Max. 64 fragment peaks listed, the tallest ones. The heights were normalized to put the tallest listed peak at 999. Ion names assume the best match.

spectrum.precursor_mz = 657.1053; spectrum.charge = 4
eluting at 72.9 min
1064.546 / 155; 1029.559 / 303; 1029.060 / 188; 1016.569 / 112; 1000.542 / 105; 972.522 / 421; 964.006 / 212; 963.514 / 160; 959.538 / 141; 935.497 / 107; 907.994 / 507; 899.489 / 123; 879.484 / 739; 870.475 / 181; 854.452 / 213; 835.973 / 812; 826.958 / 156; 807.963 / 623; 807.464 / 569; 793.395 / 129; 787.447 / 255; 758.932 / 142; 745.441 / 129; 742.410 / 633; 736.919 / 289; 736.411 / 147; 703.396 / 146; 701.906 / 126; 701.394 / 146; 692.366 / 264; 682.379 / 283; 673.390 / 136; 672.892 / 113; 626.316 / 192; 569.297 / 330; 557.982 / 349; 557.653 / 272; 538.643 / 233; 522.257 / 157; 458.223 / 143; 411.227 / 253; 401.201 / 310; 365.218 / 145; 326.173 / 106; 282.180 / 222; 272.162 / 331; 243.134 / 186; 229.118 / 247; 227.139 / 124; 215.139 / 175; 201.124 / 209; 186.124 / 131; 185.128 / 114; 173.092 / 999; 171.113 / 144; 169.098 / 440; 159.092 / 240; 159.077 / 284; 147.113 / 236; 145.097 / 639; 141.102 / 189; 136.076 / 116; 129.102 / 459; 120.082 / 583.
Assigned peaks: 147.11 -> y1 +K | 703.40 -> y5 | 1016.57 -> y8 +DVV | 672.89 -> y11^2+ +SLK | 701.39 -> y12^2+ +G | 736.92 -> y13^2+ +A | 787.45 -> y14^2+ +T | 835.97 -> y15^2+ +P | 557.65 -> y15^3+ | 879.48 -> y16^2+ +S | 907.99 -> y17^2+ +G | 972.52 -> y18^2+ +E | 1029.06 -> y19^2+ +L | 742.41 -> y21^3+ +PA | 173.09 -> b2 +TA | 272.16 -> b3 +V | 401.20 -> b4 +E | 569.30 -> b6 +PA | 682.38 -> b7 +L | 129.10 -> y1-18 | 826.96 -> y15-18^2+ | 870.48 -> y16-18^2+ | 899.49 -> y17-17^2+ | 963.51 -> y18-18^2+ | 964.01 -> y18-17^2+ | 793.40 -> b8-18 | 145.10 -> a2 | 141.10 -> internal-PA-28 | 169.10 -> internal-PA | 171.11 -> internal-AV | 185.13 -> internal-AL | 201.12 -> internal-SL | 215.14 -> internal-LE-28 | 229.12 -> internal-VE | 243.13 -> internal-LE | 282.18 -> internal-PAL | 326.17 -> internal-VEP | 411.23 -> internal-EPAL | 557.98 -> y15^3+ M+1 | 673.39 -> y11^2+ M+1 | 1029.56 -> y19^2+ M+1
First choice: TAVEPALEGSPTAGSLKDVVEELK(+57.02)K
ID confidence: 0.20
Not ruled out: TAVEPALEGSPTAGSLKDVVEE(+57.02)LKK - 0.15; TAVEPALEGSPTAGSLKDVVE(+57.02)ELKK - 0.15; TAVEPALEGSPTAGSLKD(+57.02)VVEELKK - 0.10
Positional isomers that this scan does not fully resolve.
Precursor neutral mass: 2624.392 Da

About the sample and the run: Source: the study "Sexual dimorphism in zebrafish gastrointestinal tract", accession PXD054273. Biological source: Danio rerio. Recorded for this sample: material: gastrointestinal tract. Protein cleavage by trypsin. Mass spectrometer: Q Exactive HF. Fragmentation method: HCD.